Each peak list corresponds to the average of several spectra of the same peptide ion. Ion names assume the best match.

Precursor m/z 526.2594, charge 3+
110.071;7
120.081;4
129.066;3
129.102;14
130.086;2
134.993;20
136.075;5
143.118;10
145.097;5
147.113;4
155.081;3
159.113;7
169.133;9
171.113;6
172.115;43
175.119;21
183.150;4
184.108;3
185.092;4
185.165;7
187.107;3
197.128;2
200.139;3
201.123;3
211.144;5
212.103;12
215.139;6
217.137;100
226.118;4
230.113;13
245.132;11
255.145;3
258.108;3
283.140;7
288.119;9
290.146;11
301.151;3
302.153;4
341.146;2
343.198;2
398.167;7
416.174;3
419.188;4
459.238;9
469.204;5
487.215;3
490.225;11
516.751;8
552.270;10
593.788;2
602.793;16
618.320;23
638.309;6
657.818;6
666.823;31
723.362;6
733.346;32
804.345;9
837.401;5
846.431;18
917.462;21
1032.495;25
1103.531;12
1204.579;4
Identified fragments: GA internal (129.066), IG-CO internal (143.118), IG internal (171.113), y1 (175.119), KA internal (200.139), GAT-H2O internal (212.103), a2 (217.137), GAT internal (230.113), b2 (245.132), ADA internal (258.108), TAD internal (288.119), y2 (290.146), y5-NH3²⁺ (301.151), b3 (302.153), IGAT internal (343.198), y3 (419.188), y8²⁺ (459.238), y4 (490.225), y9²⁺ (516.751), y10²⁺ (552.270), y11-H2O²⁺ (593.788), y11²⁺ (602.793), y5 (618.320), y12²⁺ (638.309), y13-H2O²⁺ (657.818), y13²⁺ (666.823), y14²⁺ (723.362), y6 (733.346), y7 (846.431), y8 (917.462), y9 (1032.495), y10 (1103.531), y11 (1204.579)
Leading candidate: MIGATADAIDKAEDR
Confidence: 99%
Other possibilities: none close
Modified residues: none
Matched intensity: 69%
Cleavages seen: 14 of 14
From protein: Carbamoyl phosphate synthase large chain (carB, P00968)
Order not shown by the fragments: none

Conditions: Biological source: Escherichia coli. Fragmentation method: HCD.